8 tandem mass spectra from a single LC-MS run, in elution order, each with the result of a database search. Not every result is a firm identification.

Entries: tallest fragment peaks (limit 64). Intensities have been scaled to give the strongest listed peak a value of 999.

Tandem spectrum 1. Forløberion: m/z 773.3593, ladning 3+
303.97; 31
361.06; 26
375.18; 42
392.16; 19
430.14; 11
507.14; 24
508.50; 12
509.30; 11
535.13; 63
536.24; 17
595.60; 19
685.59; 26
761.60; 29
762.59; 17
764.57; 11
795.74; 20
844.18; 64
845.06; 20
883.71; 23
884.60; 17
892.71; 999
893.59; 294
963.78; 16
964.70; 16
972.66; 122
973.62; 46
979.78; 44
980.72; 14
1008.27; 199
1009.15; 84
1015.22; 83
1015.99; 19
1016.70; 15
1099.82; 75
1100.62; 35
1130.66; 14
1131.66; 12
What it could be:
#1 C[Propionamide]EAC[Carbamidomethyl]PPGYSGPTHQGVGLAFAK (toss-up)
Measured neutral mass: 2317.056 Da
Explained peaks:
303.97; 31 "?"
361.06; 26 "?"
375.18; 42 "b3"
392.16; 19 "?"
430.14; 11 "?"
507.14; 24 "a4"
508.50; 12 "?"
509.30; 11 "?"
535.13; 63 "b4"
536.24; 17 "b4 M+1"
595.60; 19 "?"
685.59; 26 "y14^2+"
761.60; 29 "?"
762.59; 17 "?"
764.57; 11 "?"
795.74; 20 "y16^2+"
844.18; 64 "y17^2+"
845.06; 20 "?"
883.71; 23 "?"
884.60; 17 "?"
892.71; 999 "y18^2+"
893.59; 294 "?"
963.78; 16 "?"
964.70; 16 "?"
972.66; 122 "y19^2+"
973.62; 46 "?"
979.78; 44 "?"
980.72; 14 "?"
1008.27; 199 "y20^2+ or a9"
1009.15; 84 "?"
1015.22; 83 "?"
1015.99; 19 "?"
1016.70; 15 "?"
1099.82; 75 "?"
1100.62; 35 "?"
1130.66; 14 "?"
1131.66; 12 "?"

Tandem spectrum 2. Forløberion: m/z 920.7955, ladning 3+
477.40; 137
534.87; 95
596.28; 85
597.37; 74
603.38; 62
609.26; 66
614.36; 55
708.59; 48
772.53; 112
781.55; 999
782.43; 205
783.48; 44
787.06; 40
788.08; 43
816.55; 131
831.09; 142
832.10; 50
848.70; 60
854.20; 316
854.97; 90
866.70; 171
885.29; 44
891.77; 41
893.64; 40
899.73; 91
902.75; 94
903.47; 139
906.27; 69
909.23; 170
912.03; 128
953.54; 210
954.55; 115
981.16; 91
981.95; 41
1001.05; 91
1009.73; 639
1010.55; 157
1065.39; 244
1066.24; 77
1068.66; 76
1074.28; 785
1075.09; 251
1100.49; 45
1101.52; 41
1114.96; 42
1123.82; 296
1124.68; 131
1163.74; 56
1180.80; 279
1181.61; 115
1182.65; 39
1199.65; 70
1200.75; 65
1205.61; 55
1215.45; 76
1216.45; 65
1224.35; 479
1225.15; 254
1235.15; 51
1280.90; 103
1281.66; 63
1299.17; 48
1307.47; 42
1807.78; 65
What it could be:
#1 SLLSNVEGDNAVPMQHN[Deamidated]NRPTQPLK (likely)
#2 SLLSNVEGDNAVPMQHNN[Deamidated]RPTQPLK (long shot)
#3 SLLSNVEGDNAVPMQHNNRPTQ[Deamidated]PLK (long shot)
Positional isomers that this scan does not fully resolve.
Measured neutral mass: 2759.365 Da
Explained peaks, taking the likeliest candidate:
477.40; 137 "y8^2+"
534.87; 95 "y9^2+"
596.28; 85 "b6-18"
597.37; 74 "?"
603.38; 62 "y10^2+"
609.26; 66 "?"
614.36; 55 "b6"
708.59; 48 "?"
772.53; 112 "y13-18^2+ or a8"
781.55; 999 "y13^2+"
782.43; 205 "?"
783.48; 44 "?"
787.06; 40 "?"
788.08; 43 "?"
816.55; 131 "y22^3+"
831.09; 142 "y14^2+"
832.10; 50 "?"
848.70; 60 "?"
854.20; 316 "y23^3+"
854.97; 90 "?"
866.70; 171 "y15^2+"
885.29; 44 "?"
891.77; 41 "?"
893.64; 40 "?"
899.73; 91 "?"
902.75; 94 "?"
903.47; 139 "?"
906.27; 69 "?"
909.23; 170 "?"
912.03; 128 "?"
953.54; 210 "y8"
954.55; 115 "y8 M+1"
981.16; 91 "y17^2+"
981.95; 41 "?"
1001.05; 91 "?"
1009.73; 639 "y18^2+"
1010.55; 157 "?"
1065.39; 244 "?"
1066.24; 77 "?"
1068.66; 76 "y9"
1074.28; 785 "y19^2+"
1075.09; 251 "?"
1100.49; 45 "b11"
1101.52; 41 "?"
1114.96; 42 "?"
1123.82; 296 "y20^2+"
1124.68; 131 "?"
1163.74; 56 "?"
1180.80; 279 "y21^2+"
1181.61; 115 "?"
1182.65; 39 "?"
1199.65; 70 "b12"
1200.75; 65 "b12 M+1"
1205.61; 55 "y10"
1215.45; 76 "?"
1216.45; 65 "?"
1224.35; 479 "y22^2+"
1225.15; 254 "?"
1235.15; 51 "?"
1280.90; 103 "y23^2+"
1281.66; 63 "?"
1299.17; 48 "?"
1307.47; 42 "?"
1807.78; 65 "b17"

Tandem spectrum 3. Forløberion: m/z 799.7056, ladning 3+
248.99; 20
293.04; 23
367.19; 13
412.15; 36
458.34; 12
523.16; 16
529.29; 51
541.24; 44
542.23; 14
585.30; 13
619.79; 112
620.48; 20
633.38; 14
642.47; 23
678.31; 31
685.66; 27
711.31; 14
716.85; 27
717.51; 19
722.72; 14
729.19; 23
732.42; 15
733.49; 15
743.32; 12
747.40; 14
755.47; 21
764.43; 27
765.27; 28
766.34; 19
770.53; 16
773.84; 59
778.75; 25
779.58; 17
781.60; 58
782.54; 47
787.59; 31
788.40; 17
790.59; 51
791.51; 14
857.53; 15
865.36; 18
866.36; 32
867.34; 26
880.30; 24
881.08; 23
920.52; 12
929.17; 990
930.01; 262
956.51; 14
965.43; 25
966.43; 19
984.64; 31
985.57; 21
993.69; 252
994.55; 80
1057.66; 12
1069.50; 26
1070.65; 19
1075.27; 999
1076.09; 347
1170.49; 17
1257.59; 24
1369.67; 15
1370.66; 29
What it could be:
#1 TFYEPGEE[Methyl]ITYSC[Carbamidomethyl]KPGYVSR (long shot)
#2 TFYEPGE[Methyl]EITYSC[Carbamidomethyl]KPGYVSR (long shot)
Positional isomers that this scan does not fully resolve.
Measured neutral mass: 2396.095 Da
Explained peaks, taking the likeliest candidate:
248.99; 20 "b2"
293.04; 23 "?"
367.19; 13 "?"
412.15; 36 "b3"
458.34; 12 "?"
523.16; 16 "?"
529.29; 51 "?"
541.24; 44 "b4"
542.23; 14 "b4 M+1"
585.30; 13 "?"
619.79; 112 "y16^3+"
620.48; 20 "?"
633.38; 14 "?"
642.47; 23 "?"
678.31; 31 "y6"
685.66; 27 "?"
711.31; 14 "?"
716.85; 27 "?"
717.51; 19 "?"
722.72; 14 "?"
729.19; 23 "?"
732.42; 15 "?"
733.49; 15 "?"
743.32; 12 "?"
747.40; 14 "?"
755.47; 21 "?"
764.43; 27 "?"
765.27; 28 "?"
766.34; 19 "?"
770.53; 16 "?"
773.84; 59 "?"
778.75; 25 "?"
779.58; 17 "?"
781.60; 58 "?"
782.54; 47 "?"
787.59; 31 "?"
788.40; 17 "?"
790.59; 51 "?"
791.51; 14 "?"
857.53; 15 "?"
865.36; 18 "?"
866.36; 32 "?"
867.34; 26 "?"
880.30; 24 "y15^2+"
881.08; 23 "?"
920.52; 12 "?"
929.17; 990 "y16^2+"
930.01; 262 "?"
956.51; 14 "?"
965.43; 25 "?"
966.43; 19 "?"
984.64; 31 "?"
985.57; 21 "?"
993.69; 252 "y17^2+"
994.55; 80 "?"
1057.66; 12 "?"
1069.50; 26 "?"
1070.65; 19 "?"
1075.27; 999 "y18^2+"
1076.09; 347 "?"
1170.49; 17 "?"
1257.59; 24 "?"
1369.67; 15 "?"
1370.66; 29 "?"

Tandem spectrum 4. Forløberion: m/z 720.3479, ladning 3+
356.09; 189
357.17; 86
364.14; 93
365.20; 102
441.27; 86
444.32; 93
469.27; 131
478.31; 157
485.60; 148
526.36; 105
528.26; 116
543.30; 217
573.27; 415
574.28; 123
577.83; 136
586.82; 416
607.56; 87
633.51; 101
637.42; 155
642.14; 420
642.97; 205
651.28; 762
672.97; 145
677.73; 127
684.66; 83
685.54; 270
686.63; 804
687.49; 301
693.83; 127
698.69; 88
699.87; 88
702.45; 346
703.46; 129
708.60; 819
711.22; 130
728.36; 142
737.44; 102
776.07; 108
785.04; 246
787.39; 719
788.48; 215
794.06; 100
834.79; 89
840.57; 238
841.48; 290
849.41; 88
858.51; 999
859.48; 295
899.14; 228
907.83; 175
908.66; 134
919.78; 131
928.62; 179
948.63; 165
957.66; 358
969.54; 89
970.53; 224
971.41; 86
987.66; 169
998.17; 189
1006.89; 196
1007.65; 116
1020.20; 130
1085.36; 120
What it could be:
#1 C[Carbamidomethyl]E[Methyl]VMHGIEDSEATLEVVVK (very likely)
Explained intensity: 50%
Measured neutral mass: 2158.022 Da
Explained peaks:
356.09; 189 "?"
357.17; 86 "?"
364.14; 93 "?"
365.20; 102 "?"
441.27; 86 "?"
444.32; 93 "y4"
469.27; 131 "?"
478.31; 157 "?"
485.60; 148 "?"
526.36; 105 "?"
528.26; 116 "?"
543.30; 217 "b9^2+"
573.27; 415 "y5"
574.28; 123 "y5 M+1"
577.83; 136 "?"
586.82; 416 "b10^2+"
607.56; 87 "?"
633.51; 101 "?"
637.42; 155 "?"
642.14; 420 "?"
642.97; 205 "?"
651.28; 762 "b11^2+"
672.97; 145 "?"
677.73; 127 "?"
684.66; 83 "?"
685.54; 270 "?"
686.63; 804 "y6"
687.49; 301 "y6 M+1"
693.83; 127 "?"
698.69; 88 "?"
699.87; 88 "?"
702.45; 346 "?"
703.46; 129 "?"
708.60; 819 "?"
711.22; 130 "?"
728.36; 142 "b6"
737.44; 102 "b13^2+"
776.07; 108 "?"
785.04; 246 "?"
787.39; 719 "y7"
788.48; 215 "y7 M+1"
794.06; 100 "b14^2+"
834.79; 89 "?"
840.57; 238 "y8-18"
841.48; 290 "b7"
849.41; 88 "?"
858.51; 999 "y8 or b15^2+"
859.48; 295 "?"
899.14; 228 "?"
907.83; 175 "?"
908.66; 134 "?"
919.78; 131 "?"
928.62; 179 "y17^2+"
948.63; 165 "?"
957.66; 358 "b17^2+"
969.54; 89 "?"
970.53; 224 "b8"
971.41; 86 "b8 M+1"
987.66; 169 "y9"
998.17; 189 "?"
1006.89; 196 "?"
1007.65; 116 "?"
1020.20; 130 "?"
1085.36; 120 "b9"

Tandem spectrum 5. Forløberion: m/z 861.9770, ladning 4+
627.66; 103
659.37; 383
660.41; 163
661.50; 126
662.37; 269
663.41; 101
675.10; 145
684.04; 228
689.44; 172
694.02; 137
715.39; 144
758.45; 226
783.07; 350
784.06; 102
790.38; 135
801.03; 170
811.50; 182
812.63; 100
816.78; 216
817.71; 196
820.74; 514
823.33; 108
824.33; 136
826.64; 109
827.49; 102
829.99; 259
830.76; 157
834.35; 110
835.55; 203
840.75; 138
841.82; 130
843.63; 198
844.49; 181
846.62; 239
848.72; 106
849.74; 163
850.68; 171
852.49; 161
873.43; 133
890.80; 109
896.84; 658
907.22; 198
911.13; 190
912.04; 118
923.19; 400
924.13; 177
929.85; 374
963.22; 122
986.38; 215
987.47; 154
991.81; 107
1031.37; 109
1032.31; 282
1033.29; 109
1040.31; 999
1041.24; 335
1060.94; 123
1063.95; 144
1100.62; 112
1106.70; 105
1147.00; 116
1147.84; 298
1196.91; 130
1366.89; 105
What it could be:
#1 KKTDELPQLVTLPHPN[Deamidated]LHGPEILDVPSTVQK (very likely)
Explained intensity: 48%
Measured neutral mass: 3443.879 Da
Explained peaks:
627.66; 103 "?"
659.37; 383 "y6"
660.41; 163 "y6 M+1"
661.50; 126 "?"
662.37; 269 "?"
663.41; 101 "?"
675.10; 145 "?"
684.04; 228 "b12^2+"
689.44; 172 "?"
694.02; 137 "?"
715.39; 144 "b6"
758.45; 226 "y7"
783.07; 350 "b21^3+"
784.06; 102 "?"
790.38; 135 "?"
801.03; 170 "b14^2+"
811.50; 182 "?"
812.63; 100 "?"
816.78; 216 "?"
817.71; 196 "?"
820.74; 514 "b22^3+"
823.33; 108 "?"
824.33; 136 "?"
826.64; 109 "?"
827.49; 102 "?"
829.99; 259 "?"
830.76; 157 "?"
834.35; 110 "?"
835.55; 203 "?"
840.75; 138 "?"
841.82; 130 "?"
843.63; 198 "?"
844.49; 181 "?"
846.62; 239 "?"
848.72; 106 "?"
849.74; 163 "b15^2+"
850.68; 171 "?"
852.49; 161 "?"
873.43; 133 "y8"
890.80; 109 "?"
896.84; 658 "b24^3+"
907.22; 198 "b16^2+"
911.13; 190 "?"
912.04; 118 "?"
923.19; 400 "y17^2+"
924.13; 177 "?"
929.85; 374 "b25^3+"
963.22; 122 "?"
986.38; 215 "y9"
987.47; 154 "y9 M+1"
991.81; 107 "y18^2+ or y27^3+"
1031.37; 109 "?"
1032.31; 282 "b18^2+"
1033.29; 109 "?"
1040.31; 999 "y19^2+"
1041.24; 335 "?"
1060.94; 123 "?"
1063.95; 144 "?"
1100.62; 112 "?"
1106.70; 105 "?"
1147.00; 116 "?"
1147.84; 298 "?"
1196.91; 130 "y22^2+"
1366.89; 105 "b12"

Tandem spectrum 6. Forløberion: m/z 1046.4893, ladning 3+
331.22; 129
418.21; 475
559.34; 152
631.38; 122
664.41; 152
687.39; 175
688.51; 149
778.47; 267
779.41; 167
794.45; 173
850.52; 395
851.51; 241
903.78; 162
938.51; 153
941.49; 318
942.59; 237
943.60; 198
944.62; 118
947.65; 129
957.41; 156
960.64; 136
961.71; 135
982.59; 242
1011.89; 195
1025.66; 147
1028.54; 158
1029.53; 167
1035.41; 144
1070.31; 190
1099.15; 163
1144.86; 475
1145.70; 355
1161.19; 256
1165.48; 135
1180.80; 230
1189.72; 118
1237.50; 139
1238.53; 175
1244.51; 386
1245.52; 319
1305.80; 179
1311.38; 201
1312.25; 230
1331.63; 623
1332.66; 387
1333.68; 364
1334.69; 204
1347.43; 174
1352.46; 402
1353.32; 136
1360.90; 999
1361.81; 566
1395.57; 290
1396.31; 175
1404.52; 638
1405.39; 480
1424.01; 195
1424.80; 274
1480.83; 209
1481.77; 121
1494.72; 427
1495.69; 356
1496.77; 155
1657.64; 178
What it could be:
#1 YKPFSQVPTGEVFYYSC[Propionamide]EYNFVSPSK (likely)
Measured neutral mass: 3136.446 Da
Explained peaks:
331.22; 129 "y3"
418.21; 475 "y4"
559.34; 152 "?"
631.38; 122 "?"
664.41; 152 "y6"
687.39; 175 "?"
688.51; 149 "?"
778.47; 267 "y7"
779.41; 167 "y7 M+1"
794.45; 173 "?"
850.52; 395 "b7"
851.51; 241 "b7 M+1"
903.78; 162 "?"
938.51; 153 "b16-18^2+"
941.49; 318 "y8"
942.59; 237 "y8 M+1"
943.60; 198 "?"
944.62; 118 "?"
947.65; 129 "b16^2+ or b8"
957.41; 156 "?"
960.64; 136 "?"
961.71; 135 "?"
982.59; 242 "?"
1011.89; 195 "?"
1025.66; 147 "b17-18^2+"
1028.54; 158 "?"
1029.53; 167 "?"
1035.41; 144 "?"
1070.31; 190 "?"
1099.15; 163 "b18^2+"
1144.86; 475 "y19^2+"
1145.70; 355 "?"
1161.19; 256 "?"
1165.48; 135 "?"
1180.80; 230 "b19^2+"
1189.72; 118 "?"
1237.50; 139 "b20^2+"
1238.53; 175 "?"
1244.51; 386 "y10"
1245.52; 319 "y10 M+1"
1305.80; 179 "?"
1311.38; 201 "b21^2+"
1312.25; 230 "?"
1331.63; 623 "y11"
1332.66; 387 "y11 M+1"
1333.68; 364 "?"
1334.69; 204 "?"
1347.43; 174 "?"
1352.46; 402 "?"
1353.32; 136 "?"
1360.90; 999 "b22^2+"
1361.81; 566 "?"
1395.57; 290 "?"
1396.31; 175 "?"
1404.52; 638 "b23^2+"
1405.39; 480 "?"
1424.01; 195 "y24^2+"
1424.80; 274 "?"
1480.83; 209 "b13"
1481.77; 121 "b13 M+1"
1494.72; 427 "y12"
1495.69; 356 "y12 M+1"
1496.77; 155 "?"
1657.64; 178 "y13"

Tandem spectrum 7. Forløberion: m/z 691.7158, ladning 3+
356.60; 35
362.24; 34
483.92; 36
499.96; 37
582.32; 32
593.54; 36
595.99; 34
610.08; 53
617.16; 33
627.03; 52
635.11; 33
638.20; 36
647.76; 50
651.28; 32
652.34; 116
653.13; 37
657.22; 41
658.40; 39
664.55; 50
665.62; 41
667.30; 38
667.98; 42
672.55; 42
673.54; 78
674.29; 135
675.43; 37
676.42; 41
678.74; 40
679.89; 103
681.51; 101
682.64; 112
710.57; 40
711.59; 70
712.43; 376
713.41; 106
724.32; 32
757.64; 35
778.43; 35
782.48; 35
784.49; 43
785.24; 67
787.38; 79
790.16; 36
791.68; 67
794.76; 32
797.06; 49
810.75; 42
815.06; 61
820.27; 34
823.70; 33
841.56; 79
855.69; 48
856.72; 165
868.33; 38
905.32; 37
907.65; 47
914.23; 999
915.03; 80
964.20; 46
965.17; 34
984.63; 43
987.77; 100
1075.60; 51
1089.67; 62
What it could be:
#1 VFDE[Methyl]FKPLVE[Methyl]EPQNLIK (toss-up)
#2 VFDE[Methyl]FKPLVEE[Methyl]PQNLIK (long shot)
Positional isomers that this scan does not fully resolve.
Measured neutral mass: 2072.126 Da
Explained peaks, taking the likeliest candidate:
356.60; 35 "?"
362.24; 34 "b3"
483.92; 36 "?"
499.96; 37 "?"
582.32; 32 "?"
593.54; 36 "?"
595.99; 34 "?"
610.08; 53 "?"
617.16; 33 "?"
627.03; 52 "?"
635.11; 33 "?"
638.20; 36 "?"
647.76; 50 "?"
651.28; 32 "?"
652.34; 116 "b5"
653.13; 37 "?"
657.22; 41 "?"
658.40; 39 "?"
664.55; 50 "?"
665.62; 41 "?"
667.30; 38 "?"
667.98; 42 "?"
672.55; 42 "?"
673.54; 78 "?"
674.29; 135 "?"
675.43; 37 "?"
676.42; 41 "?"
678.74; 40 "?"
679.89; 103 "?"
681.51; 101 "b11^2+"
682.64; 112 "?"
710.57; 40 "?"
711.59; 70 "y12^2+"
712.43; 376 "y6"
713.41; 106 "y6 M+1"
724.32; 32 "?"
757.64; 35 "?"
778.43; 35 "?"
782.48; 35 "?"
784.49; 43 "?"
785.24; 67 "?"
787.38; 79 "?"
790.16; 36 "?"
791.68; 67 "?"
794.76; 32 "?"
797.06; 49 "?"
810.75; 42 "?"
815.06; 61 "?"
820.27; 34 "?"
823.70; 33 "?"
841.56; 79 "y7"
855.69; 48 "?"
856.72; 165 "y14^2+"
868.33; 38 "?"
905.32; 37 "?"
907.65; 47 "?"
914.23; 999 "y15^2+"
915.03; 80 "?"
964.20; 46 "?"
965.17; 34 "?"
984.63; 43 "y8"
987.77; 100 "y16^2+"
1075.60; 51 "?"
1089.67; 62 "b9"

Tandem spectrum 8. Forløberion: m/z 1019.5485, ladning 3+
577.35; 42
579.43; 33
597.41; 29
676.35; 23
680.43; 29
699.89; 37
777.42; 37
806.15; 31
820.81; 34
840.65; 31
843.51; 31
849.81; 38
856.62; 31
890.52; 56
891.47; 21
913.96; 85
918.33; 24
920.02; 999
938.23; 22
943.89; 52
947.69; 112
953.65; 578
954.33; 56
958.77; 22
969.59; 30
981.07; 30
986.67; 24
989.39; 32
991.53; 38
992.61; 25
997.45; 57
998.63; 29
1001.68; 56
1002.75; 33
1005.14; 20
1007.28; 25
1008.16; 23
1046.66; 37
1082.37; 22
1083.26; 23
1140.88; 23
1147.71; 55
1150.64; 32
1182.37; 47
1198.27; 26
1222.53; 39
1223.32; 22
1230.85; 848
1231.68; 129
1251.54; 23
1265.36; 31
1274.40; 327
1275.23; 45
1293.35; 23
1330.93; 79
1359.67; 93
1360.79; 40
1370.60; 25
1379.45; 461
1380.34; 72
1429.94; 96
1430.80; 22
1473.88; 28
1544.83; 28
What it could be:
#1 VVTPLSPPTNLHLE[Methyl]ANPDTGVLTVSWER (very likely)
Explained intensity: 73%
Measured neutral mass: 3055.624 Da
Explained peaks:
577.35; 42 "y4"
579.43; 33 "b6-18"
597.41; 29 "b6"
676.35; 23 "?"
680.43; 29 "?"
699.89; 37 "?"
777.42; 37 "y6"
806.15; 31 "?"
820.81; 34 "?"
840.65; 31 "?"
843.51; 31 "?"
849.81; 38 "?"
856.62; 31 "?"
890.52; 56 "y7"
891.47; 21 "y7 M+1"
913.96; 85 "y25-18^3+"
918.33; 24 "?"
920.02; 999 "y25^3+"
938.23; 22 "?"
943.89; 52 "?"
947.69; 112 "?"
953.65; 578 "y26^3+"
954.33; 56 "?"
958.77; 22 "?"
969.59; 30 "y17^2+"
981.07; 30 "?"
986.67; 24 "?"
989.39; 32 "?"
991.53; 38 "?"
992.61; 25 "?"
997.45; 57 "?"
998.63; 29 "?"
1001.68; 56 "?"
1002.75; 33 "?"
1005.14; 20 "?"
1007.28; 25 "?"
1008.16; 23 "?"
1046.66; 37 "y9"
1082.37; 22 "?"
1083.26; 23 "y19^2+"
1140.88; 23 "b22^2+"
1147.71; 55 "y10"
1150.64; 32 "?"
1182.37; 47 "?"
1198.27; 26 "?"
1222.53; 39 "?"
1223.32; 22 "?"
1230.85; 848 "y22^2+"
1231.68; 129 "?"
1251.54; 23 "?"
1265.36; 31 "?"
1274.40; 327 "y23^2+"
1275.23; 45 "?"
1293.35; 23 "?"
1330.93; 79 "y24^2+"
1359.67; 93 "y12"
1360.79; 40 "y12 M+1"
1370.60; 25 "?"
1379.45; 461 "y25^2+"
1380.34; 72 "?"
1429.94; 96 "y26^2+"
1430.80; 22 "?"
1473.88; 28 "y13"
1544.83; 28 "y14"

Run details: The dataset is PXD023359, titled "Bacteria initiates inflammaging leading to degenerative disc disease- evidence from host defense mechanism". The specimen is from Homo sapiens. Conditions of this sample: clinical group: herniated disc. The enzyme used for digestion was trypsin. MS/MS on LTQ Orbitrap Velos, fragmentation by CID. The fragment scans are low resolution (about ±0.5 m/z).